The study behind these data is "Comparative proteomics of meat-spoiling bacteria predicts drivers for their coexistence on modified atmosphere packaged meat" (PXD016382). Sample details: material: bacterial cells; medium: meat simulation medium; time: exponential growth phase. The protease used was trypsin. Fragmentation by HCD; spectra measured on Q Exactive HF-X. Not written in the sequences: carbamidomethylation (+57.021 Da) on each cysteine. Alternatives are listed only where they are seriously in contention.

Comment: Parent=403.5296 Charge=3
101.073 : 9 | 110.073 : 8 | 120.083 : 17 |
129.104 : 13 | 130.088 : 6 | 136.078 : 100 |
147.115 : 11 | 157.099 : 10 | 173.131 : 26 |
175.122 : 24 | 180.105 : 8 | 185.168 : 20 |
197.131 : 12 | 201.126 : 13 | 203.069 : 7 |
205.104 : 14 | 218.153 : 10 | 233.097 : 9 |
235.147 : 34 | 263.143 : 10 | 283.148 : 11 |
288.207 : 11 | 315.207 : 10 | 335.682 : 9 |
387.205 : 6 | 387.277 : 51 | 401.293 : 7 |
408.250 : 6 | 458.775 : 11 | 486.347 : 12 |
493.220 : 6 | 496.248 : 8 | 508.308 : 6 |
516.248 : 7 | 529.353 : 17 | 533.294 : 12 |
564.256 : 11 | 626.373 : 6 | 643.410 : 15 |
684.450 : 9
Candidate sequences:
* LM(+15.99)YDHGMIGR - likely, 80%
* LMYDHGM(+15.99)IGR - unlikely, 10%
These differ only in where the modification sits.
Taxon: Brochothrix thermosphacta
Observed mass: 1207.567 Da
Peak annotations (top candidate):
101.073 : 9 <unassigned> | 110.073 : 8 <imm. H> | 120.083 : 17 <unassigned> |
129.104 : 13 <unassigned> | 130.088 : 6 <unassigned> | 136.078 : 100 <imm. Y> |
147.115 : 11 <unassigned> | 157.099 : 10 <unassigned> | 173.131 : 26 <unassigned> |
175.122 : 24 <y1> | 180.105 : 8 <unassigned> | 185.168 : 20 <unassigned> |
197.131 : 12 <unassigned> | 201.126 : 13 <unassigned> | 203.069 : 7 <unassigned> |
205.104 : 14 <unassigned> | 218.153 : 10 <unassigned> | 233.097 : 9 <unassigned> |
235.147 : 34 <unassigned> | 263.143 : 10 <unassigned> | 283.148 : 11 <unassigned> |
288.207 : 11 <unassigned> | 315.207 : 10 <unassigned> | 335.682 : 9 <y6 2+> |
387.205 : 6 <unassigned> | 387.277 : 51 <unassigned> | 401.293 : 7 <unassigned> |
408.250 : 6 <unassigned> | 458.775 : 11 <unassigned> | 486.347 : 12 <unassigned> |
493.220 : 6 <unassigned> | 496.248 : 8 <unassigned> | 508.308 : 6 <unassigned> |
516.248 : 7 <unassigned> | 529.353 : 17 <unassigned> | 533.294 : 12 <y5> |
564.256 : 11 <unassigned> | 626.373 : 6 <unassigned> | 643.410 : 15 <unassigned> |
684.450 : 9 <unassigned>